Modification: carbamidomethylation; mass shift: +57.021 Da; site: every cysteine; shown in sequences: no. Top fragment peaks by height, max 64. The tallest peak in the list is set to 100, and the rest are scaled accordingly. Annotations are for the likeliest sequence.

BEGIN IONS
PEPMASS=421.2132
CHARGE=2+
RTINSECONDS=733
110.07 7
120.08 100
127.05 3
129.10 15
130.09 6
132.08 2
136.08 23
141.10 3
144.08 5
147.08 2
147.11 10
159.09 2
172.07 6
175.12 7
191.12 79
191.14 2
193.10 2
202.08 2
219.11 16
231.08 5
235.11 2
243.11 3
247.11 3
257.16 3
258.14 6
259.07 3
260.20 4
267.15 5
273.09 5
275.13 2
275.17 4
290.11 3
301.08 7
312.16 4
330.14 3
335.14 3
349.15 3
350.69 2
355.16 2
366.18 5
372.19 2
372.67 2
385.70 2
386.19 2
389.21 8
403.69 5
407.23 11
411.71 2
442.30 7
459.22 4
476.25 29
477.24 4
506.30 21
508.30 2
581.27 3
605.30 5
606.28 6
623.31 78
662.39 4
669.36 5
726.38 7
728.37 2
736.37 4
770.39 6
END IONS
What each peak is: 120.08 (imm(F)), 129.10 (y1-H2O), 130.09 (y1-NH3), 147.11 (y1), 191.12 (a2), 202.08 (internal-SN), 219.11 (b2), 235.11 (internal-FS), 243.11 (internal-NQ), 257.16 (y2-H2O), 258.14 (y2-NH3), 275.17 (y2), 312.16 (y5++), 330.14 (internal-SNQ), 349.15 (internal-FSN), 366.18 (b3), 372.19 (y3-NH3), 385.70 (y6++), 389.21 (y3), 459.22 (y4-NH3), 476.25 (y4), 605.30 (y5-H2O), 606.28 (y5-NH3), 623.31 (y5), 770.39 (y6)
Rank 1: AFFSNQK
Reliability: very high, 99%
Mods: none | Formula: C39H56N10O11 | Calculated monoisotopic mass: 840.4130 Da | Precursor error: -1.4 ppm | Intensity explained: 68% | Bonds covered: 6 of 6 | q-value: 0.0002 | Source protein: Ferrochelatase (FECH, A0A8D3ALW2) | Location: 395-401 | Organism: Scophthalmus maximus | Neutral mass: 840.412 Da

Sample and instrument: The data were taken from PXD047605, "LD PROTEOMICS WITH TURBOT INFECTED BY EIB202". Species of origin: Scophthalmus maximus. Sample conditions: material: liver lipid droplets; time: 48 hours post-injection; treatment: PBS injection (control). Cleavage enzyme: trypsin. MS/MS on Q Exactive HF, fragmentation by HCD.